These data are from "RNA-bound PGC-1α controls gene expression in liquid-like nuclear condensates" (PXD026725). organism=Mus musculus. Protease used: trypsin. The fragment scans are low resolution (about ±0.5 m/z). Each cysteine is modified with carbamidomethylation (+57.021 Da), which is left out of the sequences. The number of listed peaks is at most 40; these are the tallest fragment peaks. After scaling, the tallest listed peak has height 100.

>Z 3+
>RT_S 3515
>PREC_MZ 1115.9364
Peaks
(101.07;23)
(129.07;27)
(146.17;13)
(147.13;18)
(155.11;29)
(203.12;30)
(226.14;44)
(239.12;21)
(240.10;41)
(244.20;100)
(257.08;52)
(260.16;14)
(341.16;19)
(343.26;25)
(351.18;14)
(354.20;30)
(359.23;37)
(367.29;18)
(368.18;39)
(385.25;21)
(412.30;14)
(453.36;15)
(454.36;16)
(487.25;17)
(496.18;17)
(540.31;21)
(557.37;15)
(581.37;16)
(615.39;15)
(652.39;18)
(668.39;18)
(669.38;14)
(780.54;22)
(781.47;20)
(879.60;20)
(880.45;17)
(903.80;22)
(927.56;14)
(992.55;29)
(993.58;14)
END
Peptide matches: {"VMQQQQQATQQQLPQKVQAQVIQETIVPK": 0.90}
Molecular formula: C144H245N43O46S; Calculated monoisotopic mass: 3344.7875 Da; Error: -0.0 ppm; Share of listed intensity explained: 44%; Bond coverage: 9 of 28; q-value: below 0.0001; Observed mass: 3344.787 Da; Order taken from the database: V1-Q3, Q6-L13, P14-V21, I22-E24, T25-I26
Assigned peaks: 244.20: y2 | 226.14: y2-H2O | 359.23: b3 | 203.12: a2 | 129.07: y1-H2O | 343.26: y3 | 903.80: y16^2 | 540.31: y5-NH3 | 341.16: b3-H2O | 147.13: y1 | 668.39: y6-H2O | 487.25: b4 | 557.37: y5 | 615.39: b5 | 927.56: y8